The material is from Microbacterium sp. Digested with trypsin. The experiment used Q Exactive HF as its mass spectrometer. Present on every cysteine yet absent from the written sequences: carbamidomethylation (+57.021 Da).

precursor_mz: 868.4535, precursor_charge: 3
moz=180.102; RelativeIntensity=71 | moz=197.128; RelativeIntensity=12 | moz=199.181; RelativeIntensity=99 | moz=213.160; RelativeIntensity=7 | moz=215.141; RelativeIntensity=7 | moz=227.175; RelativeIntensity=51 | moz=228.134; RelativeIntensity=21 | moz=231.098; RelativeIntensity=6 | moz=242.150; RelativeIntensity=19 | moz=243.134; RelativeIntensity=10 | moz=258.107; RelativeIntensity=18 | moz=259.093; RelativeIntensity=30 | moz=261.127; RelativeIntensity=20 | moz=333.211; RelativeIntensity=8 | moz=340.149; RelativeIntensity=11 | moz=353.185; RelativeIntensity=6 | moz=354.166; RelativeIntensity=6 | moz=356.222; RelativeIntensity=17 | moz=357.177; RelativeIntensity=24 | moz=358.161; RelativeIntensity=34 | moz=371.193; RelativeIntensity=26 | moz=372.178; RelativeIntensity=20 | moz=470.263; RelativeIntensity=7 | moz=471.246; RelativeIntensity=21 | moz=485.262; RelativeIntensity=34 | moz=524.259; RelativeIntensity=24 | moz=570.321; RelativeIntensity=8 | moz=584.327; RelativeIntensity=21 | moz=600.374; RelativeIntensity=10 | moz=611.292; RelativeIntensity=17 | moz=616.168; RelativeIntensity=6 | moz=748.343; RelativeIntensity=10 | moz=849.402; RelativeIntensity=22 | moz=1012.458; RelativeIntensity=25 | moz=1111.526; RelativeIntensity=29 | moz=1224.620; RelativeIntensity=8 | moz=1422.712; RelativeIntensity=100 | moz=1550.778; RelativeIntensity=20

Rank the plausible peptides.
1. IIEEVVQEIQPTIVYTHSPHDR | 0.99

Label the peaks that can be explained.
1422.712 → y12
199.181 → a2
227.175 → b2
485.262 → b4
358.161 → int EEV
259.093 → int EE
1111.526 → y9
371.193 → int QEI
1012.458 → y8
357.177 → int VQE
524.259 → y4
849.402 → y7
584.327 → b5
228.134 → int VQ
471.246 → int IEEV
372.178 → int IEE
1550.778 → y13
242.150 → int IQ
258.107 → int QE
611.292 → y5
356.222 → b3
197.128 → int TI-18
340.149 → int EEV-18
243.134 → int IE
748.343 → y6
1224.620 → y10
213.160 → int IV
470.263 → int VQEI
215.141 → int TI
354.166 → int IEE-18
353.185 → int QEI-18
231.098 → int EE-28

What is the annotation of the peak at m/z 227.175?
m/z 227.175 corresponds to b2, i.e. the first 2 residues (II), charge 1+.

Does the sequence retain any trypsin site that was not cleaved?
No missed cleavages.